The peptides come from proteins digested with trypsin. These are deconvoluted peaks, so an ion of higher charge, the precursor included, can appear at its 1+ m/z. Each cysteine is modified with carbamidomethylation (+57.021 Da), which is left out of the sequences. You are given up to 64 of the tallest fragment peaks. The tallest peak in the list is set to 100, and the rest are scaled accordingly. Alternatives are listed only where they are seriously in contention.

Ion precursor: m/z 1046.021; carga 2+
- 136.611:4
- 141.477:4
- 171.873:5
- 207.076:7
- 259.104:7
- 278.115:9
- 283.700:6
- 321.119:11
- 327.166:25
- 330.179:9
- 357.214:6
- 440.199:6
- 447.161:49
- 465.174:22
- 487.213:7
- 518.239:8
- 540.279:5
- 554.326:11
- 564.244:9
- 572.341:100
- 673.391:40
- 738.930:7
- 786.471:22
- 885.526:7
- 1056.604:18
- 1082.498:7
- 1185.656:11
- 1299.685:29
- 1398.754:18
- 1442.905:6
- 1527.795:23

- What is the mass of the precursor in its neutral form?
  Neutral mass: 2090.027 Da; formula: (m/z − 1.00728) × 2.

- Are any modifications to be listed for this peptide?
  Yes. What should be reported: carbamylation on the N-terminus.

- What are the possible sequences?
  [Carbamyl]-YNSGVEVNEGNVLTPTQVK 90%

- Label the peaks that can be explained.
  b1 207.076; internal NSG 259.104; b2 321.119; internal PTQ 327.166; y3-NH3 357.214; b4-H2O 447.161; b4 465.174; y5-H2O 554.326; b5 564.244; y5 572.341; y6 673.391; y7 786.471; y8 885.526; y10 1056.604; y11 1185.656; y12 1299.685; y13 1398.754; y14 1527.795

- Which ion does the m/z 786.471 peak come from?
  The signal at m/z 786.471 is annotated y7: the last 7 residues (LTPTQVK), charge 1+.

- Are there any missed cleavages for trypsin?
  No, none.

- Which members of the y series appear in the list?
  y5, y6, y7, y8, y10, y11, y12, y13 and y14.

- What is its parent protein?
  Protein D2-like isoform X1 (LOC113503210, A0A7E5WJL8, Trichoplusia ni), residues 60 to 78.